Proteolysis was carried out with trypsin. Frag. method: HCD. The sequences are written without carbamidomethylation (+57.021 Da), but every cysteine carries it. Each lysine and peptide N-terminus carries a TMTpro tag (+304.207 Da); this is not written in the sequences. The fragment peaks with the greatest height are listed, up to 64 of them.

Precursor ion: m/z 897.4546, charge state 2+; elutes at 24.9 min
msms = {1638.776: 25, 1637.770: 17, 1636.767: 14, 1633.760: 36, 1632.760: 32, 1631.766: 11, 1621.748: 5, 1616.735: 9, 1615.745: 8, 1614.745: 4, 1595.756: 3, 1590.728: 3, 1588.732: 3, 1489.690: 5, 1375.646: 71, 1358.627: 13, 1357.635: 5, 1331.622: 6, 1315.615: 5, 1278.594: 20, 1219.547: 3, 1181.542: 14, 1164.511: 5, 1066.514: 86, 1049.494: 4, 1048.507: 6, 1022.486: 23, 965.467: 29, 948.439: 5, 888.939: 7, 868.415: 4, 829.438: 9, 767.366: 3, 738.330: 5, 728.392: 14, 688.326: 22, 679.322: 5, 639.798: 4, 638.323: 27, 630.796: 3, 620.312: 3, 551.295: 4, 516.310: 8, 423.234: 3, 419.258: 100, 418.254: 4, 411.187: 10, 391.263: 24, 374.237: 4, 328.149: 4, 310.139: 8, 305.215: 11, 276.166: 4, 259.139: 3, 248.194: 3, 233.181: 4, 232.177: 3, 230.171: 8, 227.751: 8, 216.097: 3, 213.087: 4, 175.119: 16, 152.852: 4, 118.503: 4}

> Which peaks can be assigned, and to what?
175.119 y1 +R | 276.166 y2 +T | 423.234 y3 +F | 551.295 y4 +Q | 638.323 y5 +S | 767.366 y6 +E | 868.415 y7 +T | 965.467 y8 +P | 1066.514 y9 +T | 1181.542 y10 +D | 1278.594 y11 +P | 639.798 y11++ | 1375.646 y12 +P | 688.326 y12++ | 419.258 b1 +N | 516.310 b2 +P | 728.392 b4 +PD | 829.438 b5 +T | 259.139 y2-NH3 | 620.312 y5-H2O | 948.439 y8-NH3 | 1048.507 y9-H2O | 1049.494 y9-NH3 | 1164.511 y10-NH3 | 630.796 y11-H2O++ | 1357.635 y12-H2O | 1358.627 y12-NH3 | 679.322 y12-H2O++ | 391.263 a1 | 888.939 p-NH3++ | 213.087 int. PD | 216.097 int. SQ | 310.139 int. PPD | 328.149 int. PTE | 411.187 int. PPDT | 305.215 tag ion

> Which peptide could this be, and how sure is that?
NPPDTPTESQFTR
Posterior probability: 99%

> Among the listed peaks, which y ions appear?
y1, y2, y3, y4, y5, y6, y7, y8, y9, y10, y11 and y12.